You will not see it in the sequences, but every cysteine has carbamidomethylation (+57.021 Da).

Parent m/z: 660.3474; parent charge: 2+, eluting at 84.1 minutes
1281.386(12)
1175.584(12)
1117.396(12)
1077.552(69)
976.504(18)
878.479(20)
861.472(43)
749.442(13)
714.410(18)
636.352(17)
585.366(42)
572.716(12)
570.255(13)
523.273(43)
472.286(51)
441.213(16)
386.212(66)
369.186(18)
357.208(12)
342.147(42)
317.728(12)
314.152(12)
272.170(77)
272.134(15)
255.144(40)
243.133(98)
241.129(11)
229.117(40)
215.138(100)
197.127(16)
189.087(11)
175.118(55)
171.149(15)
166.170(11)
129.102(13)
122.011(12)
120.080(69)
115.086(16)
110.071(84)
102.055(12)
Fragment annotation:
175.118: y(1) +R
272.170: y(2) +P
472.286: y(4) +SI
585.366: y(5) +I
714.410: y(6) +E
861.472: y(7) +F
976.504: y(8) +D
1077.552: y(9) +T
243.133: b(2) +IE
255.144: y(2)-17
215.138: a(2)
102.055: E immonium
120.080: F immonium
Peptide candidates:
- IETDFEISIPR | 99%
Elemental formula: C59H94N14O20
Calculated monoisotopic mass: 1318.6769 Da
Backbone bonds with an ion: 8 of 10
Species: Brugia malayi
Measured neutral mass: 1318.680 Da
Order taken from the database: I1-E2, S8-I9

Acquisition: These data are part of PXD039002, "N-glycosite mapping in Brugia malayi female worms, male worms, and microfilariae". Derived from Brugia malayi. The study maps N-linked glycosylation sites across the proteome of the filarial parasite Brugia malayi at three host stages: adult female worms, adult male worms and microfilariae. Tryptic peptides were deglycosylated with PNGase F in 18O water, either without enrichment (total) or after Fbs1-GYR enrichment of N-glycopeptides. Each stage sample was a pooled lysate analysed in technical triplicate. Conditions of this sample: material: whole worms; time: adult female; treatment: PNGase F deglycosylation in 18O water; extract: total tryptic peptides (no enrichment). Protein cleavage by trypsin. Instrument: Q Exactive, HCD.